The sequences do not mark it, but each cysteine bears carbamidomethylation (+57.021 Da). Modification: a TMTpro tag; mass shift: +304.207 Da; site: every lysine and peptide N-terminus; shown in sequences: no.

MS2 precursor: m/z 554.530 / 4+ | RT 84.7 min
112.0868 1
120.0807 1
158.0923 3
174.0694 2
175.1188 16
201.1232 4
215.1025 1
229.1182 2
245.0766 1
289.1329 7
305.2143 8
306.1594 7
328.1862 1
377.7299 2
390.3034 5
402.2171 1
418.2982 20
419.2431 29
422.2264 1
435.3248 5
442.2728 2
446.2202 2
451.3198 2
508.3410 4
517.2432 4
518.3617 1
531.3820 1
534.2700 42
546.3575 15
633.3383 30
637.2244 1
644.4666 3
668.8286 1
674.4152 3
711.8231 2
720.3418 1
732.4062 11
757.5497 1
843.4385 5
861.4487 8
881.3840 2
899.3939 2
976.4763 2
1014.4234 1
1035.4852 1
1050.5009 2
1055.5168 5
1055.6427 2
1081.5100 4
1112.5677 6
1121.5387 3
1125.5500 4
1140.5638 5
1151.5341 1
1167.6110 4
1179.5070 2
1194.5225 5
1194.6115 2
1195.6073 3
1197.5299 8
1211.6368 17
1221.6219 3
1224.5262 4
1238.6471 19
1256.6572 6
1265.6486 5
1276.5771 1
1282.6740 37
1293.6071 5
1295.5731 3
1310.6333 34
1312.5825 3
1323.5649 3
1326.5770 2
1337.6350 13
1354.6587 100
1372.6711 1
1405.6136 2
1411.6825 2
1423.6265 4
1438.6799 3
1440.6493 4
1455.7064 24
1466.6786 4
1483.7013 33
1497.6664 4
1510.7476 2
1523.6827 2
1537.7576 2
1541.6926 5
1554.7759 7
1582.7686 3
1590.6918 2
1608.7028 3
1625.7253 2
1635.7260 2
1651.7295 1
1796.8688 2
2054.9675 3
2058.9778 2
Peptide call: LQQTQAQVDEVVDIMR and a calcium ion in place of two protons (+37.947 Da), position not fixed by the fragments [fairly confident]
From protein: Vesicle-associated membrane protein 2 (Vamp2, P63045)
Protein's organism: Rattus norvegicus
Observed mass: 2214.091 Da
Assignments:
  112.0868 imm(R-NH3)
  158.0923 y(1)-NH3
  175.1188 y(1)
  201.1232 EV-CO internal
  215.1025 VD internal
  229.1182 EV internal
  289.1329 y(2)-NH3
  305.2143 tag ion
  306.1594 y(2)
  328.1862 EVV internal
  390.3034 a(1)
  402.2171 y(3)-NH3
  418.2982 b(1)
  419.2431 y(3)
  422.2264 y(7)-H2O^2
  517.2432 y(4)-NH3
  518.3617 a(2)
  534.2700 y(4)
  546.3575 b(2)
  633.3383 y(5)
  674.4152 b(3)
  711.8231 y(12)-H2O^2
  732.4062 y(6)
  843.4385 y(7)-H2O
  861.4487 y(7)
  1014.4234 y(8)
  1224.5262 y(10)-NH3
  1312.5825 y(11)
  1337.6350 b(9)-NH3
  1354.6587 b(9)
  1423.6265 y(12)-NH3
  1440.6493 y(12)
  1455.7064 a(10)
  1466.6786 b(10)-NH3
  1483.7013 b(10)
  1523.6827 y(13)-H2O
  1541.6926 y(13)
  1554.7759 a(11)
  1582.7686 b(11)
  1651.7295 y(14)-H2O
  1796.8688 b(13)

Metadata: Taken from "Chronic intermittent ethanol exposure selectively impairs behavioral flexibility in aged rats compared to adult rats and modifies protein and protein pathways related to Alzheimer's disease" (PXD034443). Sample organism: Rattus norvegicus. The sample: material: hippocampus; time: aged (70 weeks old at start); tmt mix: ethanol gavage and water gavage rats; fraction: 19. The sample was digested using trypsin. Tandem mass spectra were obtained on Q Exactive HF.